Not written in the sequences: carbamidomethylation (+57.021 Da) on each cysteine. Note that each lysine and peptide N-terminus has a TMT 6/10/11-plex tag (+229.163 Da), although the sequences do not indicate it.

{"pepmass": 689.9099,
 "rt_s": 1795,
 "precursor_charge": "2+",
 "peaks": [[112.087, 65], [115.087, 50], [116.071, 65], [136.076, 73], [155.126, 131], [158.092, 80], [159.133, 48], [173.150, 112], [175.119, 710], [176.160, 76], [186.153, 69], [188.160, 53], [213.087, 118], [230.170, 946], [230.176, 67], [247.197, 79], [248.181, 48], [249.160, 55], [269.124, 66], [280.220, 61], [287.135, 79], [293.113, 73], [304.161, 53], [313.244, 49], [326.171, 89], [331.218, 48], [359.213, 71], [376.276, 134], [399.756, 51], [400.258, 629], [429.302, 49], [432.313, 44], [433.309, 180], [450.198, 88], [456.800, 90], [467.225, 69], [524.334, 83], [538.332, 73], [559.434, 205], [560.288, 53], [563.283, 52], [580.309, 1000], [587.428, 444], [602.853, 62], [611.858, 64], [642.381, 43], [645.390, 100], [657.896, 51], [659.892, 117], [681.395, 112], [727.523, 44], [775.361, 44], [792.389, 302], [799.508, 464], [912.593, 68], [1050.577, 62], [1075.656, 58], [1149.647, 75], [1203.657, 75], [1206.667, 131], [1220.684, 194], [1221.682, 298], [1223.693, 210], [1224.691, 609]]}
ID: KPDIYER
Certainty: 0.99
PTMs: only the fixed ones
Chemical formula: C57[13C]8H105N13[15N]2O17
Precursor mass error: +2.2 ppm
Backbone bonds with an ion: 5 of 6
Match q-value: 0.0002
Source protein: DNA replication licensing factor MCM4 (MCM4, P33991)
Fragment ions: [(112.09, "imm. R-NH3"), (136.08, "imm. Y"), (158.09, "y1-NH3"), (175.12, "y1"), (213.09, "internal PD"), (230.17, "tag ion"), (287.14, "y2-NH3"), (293.11, "internal YE"), (304.16, "y2"), (326.17, "internal PDI"), (450.20, "y3-NH3"), (456.80, "b4++"), (467.23, "y3"), (538.33, "b5++"), (559.43, "a1"), (563.28, "y4-NH3"), (580.31, "y4"), (587.43, "b1"), (602.85, "b6++"), (681.40, "parent-NH3++"), (775.36, "y6-NH3"), (792.39, "y6"), (799.51, "b3"), (912.59, "b4"), (1075.66, "b5")]

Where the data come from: The origin of the sample is Homo sapiens. Recorded for this sample: run type: fraction series; material: cells; fraction: 4. Proteolysis was carried out with trypsin. The fragmentation method was HCD, and the measurements were made on Q Exactive HF.